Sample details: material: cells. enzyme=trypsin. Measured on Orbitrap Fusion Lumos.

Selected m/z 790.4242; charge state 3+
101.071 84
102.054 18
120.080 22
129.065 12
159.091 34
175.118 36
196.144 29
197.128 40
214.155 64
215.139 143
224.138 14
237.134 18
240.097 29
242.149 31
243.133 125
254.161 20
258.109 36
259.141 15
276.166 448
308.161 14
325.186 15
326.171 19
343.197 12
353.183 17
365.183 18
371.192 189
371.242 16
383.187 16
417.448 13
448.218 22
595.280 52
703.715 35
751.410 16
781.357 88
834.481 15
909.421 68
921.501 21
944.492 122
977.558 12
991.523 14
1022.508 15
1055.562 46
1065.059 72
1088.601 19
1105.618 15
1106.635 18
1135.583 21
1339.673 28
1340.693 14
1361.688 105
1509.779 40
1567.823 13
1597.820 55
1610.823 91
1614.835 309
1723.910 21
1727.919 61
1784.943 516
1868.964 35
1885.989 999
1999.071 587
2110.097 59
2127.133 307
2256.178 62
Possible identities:
1) LEQITGLPRPEIIQWFGDTR: confident
Precursor mass error: -1.3 ppm
Bonds covered: 16 of 19
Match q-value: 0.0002
Neutral mass: 2368.251 Da
Residues whose order the peaks leave open: P8-R9, P10-E11, G17-D18
Fragment assignments: 175.118: y1+; 276.166: y2+; 448.218: y4+; 595.280: y5+; 781.357: y6+; 909.421: y7+; 1022.508: y8+; 1135.583: y9+; 1361.688: y11+; 1614.835: y13+; 1727.919: y14+; 1784.943: y15+; 1885.989: y16+; 1999.071: y17+; 2127.133: y18+; 2256.178: y19+; 243.133: b2+; 371.192: b3+; 259.141: y2-NH3+; 1597.820: y13-NH3+; 1868.964: y16-NH3+; 991.523: y17-NH3++; 2110.097: y18-NH3+; 1055.562: y18-NH3++; 353.183: b3-H2O+; 834.481: b8-H2O+; 1088.601: b10-NH3+; 215.139: a2+; 343.197: a3+; 214.155: internal-QI-CO; 240.097: internal-EQ-H2O; 242.149: internal-QI; 254.161: internal-PR; 258.109: internal-EQ; 101.071: Imm-Q; 102.054: Imm-E; 120.080: Imm-F; 159.091: Imm-W